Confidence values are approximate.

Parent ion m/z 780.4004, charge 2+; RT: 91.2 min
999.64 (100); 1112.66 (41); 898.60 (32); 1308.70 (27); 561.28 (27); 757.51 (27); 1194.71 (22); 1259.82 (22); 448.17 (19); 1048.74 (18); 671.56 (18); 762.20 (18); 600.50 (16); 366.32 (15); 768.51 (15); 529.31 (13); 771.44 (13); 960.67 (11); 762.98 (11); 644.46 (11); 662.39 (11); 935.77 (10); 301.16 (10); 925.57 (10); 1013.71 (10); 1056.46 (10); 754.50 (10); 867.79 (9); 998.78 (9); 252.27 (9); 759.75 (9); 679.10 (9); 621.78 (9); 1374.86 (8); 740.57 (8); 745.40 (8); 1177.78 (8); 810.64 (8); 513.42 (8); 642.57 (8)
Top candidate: NADFITINAAYNPK(+8) - high
Chemical formula: C64[13C]6H106N16[15N]2O22
Precursor error: -0.6 ppm
Intensity explained: 73%
Bonds covered: 10 of 13
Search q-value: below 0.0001
Protein match: Putative 2-hydroxyacid dehydrogenase SAV2305 (SAV2305, Q99RW8)
Protein positions: 199-212
Organism: Staphylococcus aureus
Measured neutral mass: 1558.786 Da
Order taken from the database: N1-A2, I7-N8, P13-K14
Peak assignments: 252.27 = y2, 301.16 = b3, 366.32 = y3, 448.17 = b4, 529.31 = y4, 561.28 = b5, 600.50 = y5, 644.46 = b6-18, 662.39 = b6, 671.56 = y6, 679.10 = y12-18^2, 757.51 = b7-18, 768.51 = y7-17, 771.44 = precursor-18^2, 898.60 = y8, 960.67 = b9, 999.64 = y9, 1112.66 = y10, 1194.71 = b11, 1259.82 = y11, 1308.70 = b12, 1374.86 = y12

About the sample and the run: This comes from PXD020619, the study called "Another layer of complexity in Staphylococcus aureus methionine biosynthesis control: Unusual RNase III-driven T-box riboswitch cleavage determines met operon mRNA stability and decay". Biological source: Staphylococcus aureus subsp. aureus str. Newman. The digesting enzyme was trypsin. Fragmented by CID. Fragment tolerance: 0.5 m/z.